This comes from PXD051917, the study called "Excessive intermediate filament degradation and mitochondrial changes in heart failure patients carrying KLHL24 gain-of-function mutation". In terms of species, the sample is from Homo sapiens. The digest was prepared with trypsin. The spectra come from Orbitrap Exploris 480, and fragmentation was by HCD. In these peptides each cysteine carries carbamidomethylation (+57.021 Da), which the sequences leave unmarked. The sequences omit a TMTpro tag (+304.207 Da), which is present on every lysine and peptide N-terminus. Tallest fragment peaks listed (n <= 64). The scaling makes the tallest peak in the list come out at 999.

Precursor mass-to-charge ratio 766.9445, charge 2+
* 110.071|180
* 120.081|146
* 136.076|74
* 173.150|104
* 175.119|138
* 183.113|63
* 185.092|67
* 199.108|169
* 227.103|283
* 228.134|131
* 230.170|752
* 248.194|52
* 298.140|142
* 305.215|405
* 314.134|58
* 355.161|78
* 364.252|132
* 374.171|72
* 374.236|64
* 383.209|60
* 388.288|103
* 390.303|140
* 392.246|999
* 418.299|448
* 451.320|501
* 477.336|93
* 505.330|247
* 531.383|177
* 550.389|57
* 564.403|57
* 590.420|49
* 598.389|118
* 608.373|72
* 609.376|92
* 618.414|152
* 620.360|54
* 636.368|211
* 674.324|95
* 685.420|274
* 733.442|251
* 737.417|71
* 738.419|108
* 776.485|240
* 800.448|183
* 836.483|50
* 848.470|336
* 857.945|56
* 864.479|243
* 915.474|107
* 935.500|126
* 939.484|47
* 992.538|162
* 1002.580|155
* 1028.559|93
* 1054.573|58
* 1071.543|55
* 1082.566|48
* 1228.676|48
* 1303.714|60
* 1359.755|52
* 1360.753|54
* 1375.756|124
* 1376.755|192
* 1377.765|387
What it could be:
1) SILDDSFK (confidence 0.99)
Modifications: only the fixed ones
Theoretical neutral mass: 1531.8743 Da
Share of listed intensity explained: 41%
Bond coverage: 7 of 7
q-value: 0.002
Observed mass: 1531.874 Da
Residues whose order the peaks leave open: none
Peak identities:
* 120.081 = imm F
* 305.215 = whole tag
* 364.252 = a1
* 392.246 = b1
* 451.320 = y1
* 477.336 = a2
* 505.330 = b2
* 590.420 = a3
* 598.389 = y2
* 618.414 = b3
* 685.420 = y3
* 733.442 = b4
* 800.448 = y4
* 848.470 = b5
* 915.474 = y5
* 935.500 = b6
* 1028.559 = y6
* 1054.573 = a7
* 1082.566 = b7